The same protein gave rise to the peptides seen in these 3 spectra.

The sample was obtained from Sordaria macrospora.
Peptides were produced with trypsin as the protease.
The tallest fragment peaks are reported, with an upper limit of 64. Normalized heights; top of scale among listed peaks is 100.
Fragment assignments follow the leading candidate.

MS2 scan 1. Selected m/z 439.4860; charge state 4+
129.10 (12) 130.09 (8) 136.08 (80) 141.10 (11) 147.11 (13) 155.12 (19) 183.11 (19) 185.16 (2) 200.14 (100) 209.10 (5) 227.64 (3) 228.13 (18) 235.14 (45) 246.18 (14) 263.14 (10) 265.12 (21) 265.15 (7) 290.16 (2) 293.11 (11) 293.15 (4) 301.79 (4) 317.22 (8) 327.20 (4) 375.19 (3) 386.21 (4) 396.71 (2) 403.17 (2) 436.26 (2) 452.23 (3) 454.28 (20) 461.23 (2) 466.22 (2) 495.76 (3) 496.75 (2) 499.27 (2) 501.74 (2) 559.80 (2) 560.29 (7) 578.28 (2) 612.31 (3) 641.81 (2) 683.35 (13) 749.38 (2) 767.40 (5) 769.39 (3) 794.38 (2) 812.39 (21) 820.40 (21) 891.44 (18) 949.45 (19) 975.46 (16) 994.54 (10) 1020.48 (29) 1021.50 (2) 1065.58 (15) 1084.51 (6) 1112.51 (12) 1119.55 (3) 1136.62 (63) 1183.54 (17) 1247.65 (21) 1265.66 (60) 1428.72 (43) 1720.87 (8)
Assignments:
m/z 200.14: a2
m/z 136.08: imm. Y
m/z 1136.62: y11
m/z 1265.66: y12
m/z 235.14: int. VY-CO
m/z 1428.72: y13
m/z 265.12: int. YE-CO
m/z 1247.65: y12-H2O
m/z 454.28: y4
m/z 228.13: b2
m/z 1065.58: y10
m/z 246.18: y2
m/z 147.11: y1
m/z 129.10: y1-H2O
m/z 293.11: int. YE
m/z 263.14: int. VY
m/z 994.54: y9
m/z 130.09: y1-NH3
m/z 317.22: y3
m/z 767.40: y7
m/z 209.10: int. HA
m/z 327.20: b3
m/z 227.64: y4^2
m/z 559.80: y11-H2O^2
Best candidate: NIVYEAAARPTDHAVK (prob. 99%)

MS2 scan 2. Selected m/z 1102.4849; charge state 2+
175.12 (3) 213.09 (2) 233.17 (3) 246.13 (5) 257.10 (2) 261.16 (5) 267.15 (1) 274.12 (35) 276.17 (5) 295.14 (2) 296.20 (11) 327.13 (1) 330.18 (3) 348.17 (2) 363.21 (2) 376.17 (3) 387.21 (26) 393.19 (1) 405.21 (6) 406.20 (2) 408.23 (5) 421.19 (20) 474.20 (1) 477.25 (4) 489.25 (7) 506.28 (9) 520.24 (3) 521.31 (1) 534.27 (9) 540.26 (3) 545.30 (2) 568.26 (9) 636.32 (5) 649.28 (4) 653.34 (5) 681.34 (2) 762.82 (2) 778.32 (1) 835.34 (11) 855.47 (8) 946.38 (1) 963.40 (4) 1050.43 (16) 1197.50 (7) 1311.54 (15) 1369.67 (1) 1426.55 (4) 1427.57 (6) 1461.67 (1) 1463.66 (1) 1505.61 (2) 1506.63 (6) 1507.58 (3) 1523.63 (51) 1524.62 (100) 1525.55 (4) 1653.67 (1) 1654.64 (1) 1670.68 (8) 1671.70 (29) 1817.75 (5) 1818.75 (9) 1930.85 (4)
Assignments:
m/z 1523.63: y13
m/z 274.12: b2
m/z 387.21: b3
m/z 421.19: int. C(cam)LF
m/z 1050.43: y9
m/z 1311.54: y11
m/z 835.34: y7
m/z 1818.75: y15 isotope
m/z 506.28: a4
m/z 534.27: b4
m/z 568.26: int. C(cam)LFF
m/z 1670.68: y14
m/z 1197.50: y10
m/z 405.21: y3
m/z 276.17: y2
m/z 261.16: int. LF
m/z 653.34: a5
m/z 246.13: a2
m/z 408.23: int. LFF
m/z 1817.75: y15
m/z 1930.85: y16
m/z 649.28: y5
m/z 963.40: y8
m/z 1426.55: y12
m/z 233.17: int. LF-CO
m/z 175.12: y1
m/z 520.24: y4
m/z 1505.61: y13-H2O
m/z 681.34: b5
m/z 213.09: int. PD
m/z 295.14: int. FF
m/z 267.15: int. FF-CO
m/z 946.38: y8-NH3
m/z 474.20: int. FPDN
m/z 1653.67: y14-NH3
m/z 327.13: int. PDN
m/z 778.32: y6
Best candidate: LC(cam)LFFPDNFSQGEEDETR (prob. 99%)

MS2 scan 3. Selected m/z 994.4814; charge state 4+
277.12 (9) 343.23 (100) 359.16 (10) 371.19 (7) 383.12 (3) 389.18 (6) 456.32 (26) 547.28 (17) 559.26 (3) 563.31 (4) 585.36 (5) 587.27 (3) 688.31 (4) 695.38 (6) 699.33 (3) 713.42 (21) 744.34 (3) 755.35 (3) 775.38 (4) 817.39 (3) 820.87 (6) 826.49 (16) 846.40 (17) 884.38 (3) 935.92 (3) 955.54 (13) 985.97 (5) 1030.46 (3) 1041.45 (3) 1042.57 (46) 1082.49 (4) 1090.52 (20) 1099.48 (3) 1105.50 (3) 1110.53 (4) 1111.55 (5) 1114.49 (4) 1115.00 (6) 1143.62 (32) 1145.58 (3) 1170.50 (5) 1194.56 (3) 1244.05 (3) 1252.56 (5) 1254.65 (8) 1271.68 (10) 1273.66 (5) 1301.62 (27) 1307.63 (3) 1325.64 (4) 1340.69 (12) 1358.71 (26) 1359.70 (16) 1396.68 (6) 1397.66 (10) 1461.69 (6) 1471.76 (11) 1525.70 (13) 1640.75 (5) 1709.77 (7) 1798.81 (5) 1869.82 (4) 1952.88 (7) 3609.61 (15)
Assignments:
m/z 343.23: y3
m/z 1042.57: y9
m/z 1143.62: y10
m/z 456.32: y4
m/z 1358.71: y12
m/z 713.42: y6
m/z 826.49: y7
m/z 955.54: y8
m/z 1525.70: b14
m/z 1340.69: y12-H2O
m/z 359.16: int. TQE
m/z 1271.68: y11
m/z 277.12: int. EF
m/z 1254.65: y11-NH3
m/z 1709.77: b16-H2O
m/z 371.19: int. EIQ
m/z 1952.88: b19-H2O
m/z 820.87: b15^2
m/z 1396.68: b13
m/z 1640.75: b15
m/z 1798.81: b17
m/z 585.36: y5
m/z 1252.56: b23^2
m/z 985.97: b19^2
m/z 1325.64: b12
m/z 1114.49: b21^2
m/z 563.31: y10-H2O^2
m/z 1105.50: b21-H2O^2
m/z 1244.05: b23-NH3^2
m/z 1307.63: b12-H2O
Best candidate: LLANADIHDFSQAEDSAATQEFELSQTSEIQELPVK (prob. 99%)

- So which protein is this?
  PITH domain-containing protein (SMACR_06742, A0A8S8ZSE7).

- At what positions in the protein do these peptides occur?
  LLANADIHDFSQAEDSAATQEFELSQTSEIQELPVK (113-148), LCLFFPDNFSQGEEDETR (158-175), NIVYEAAARPTDHAVK (194-209).

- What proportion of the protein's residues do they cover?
  The peptides cover 70 of the 223 residues, i.e. 31%.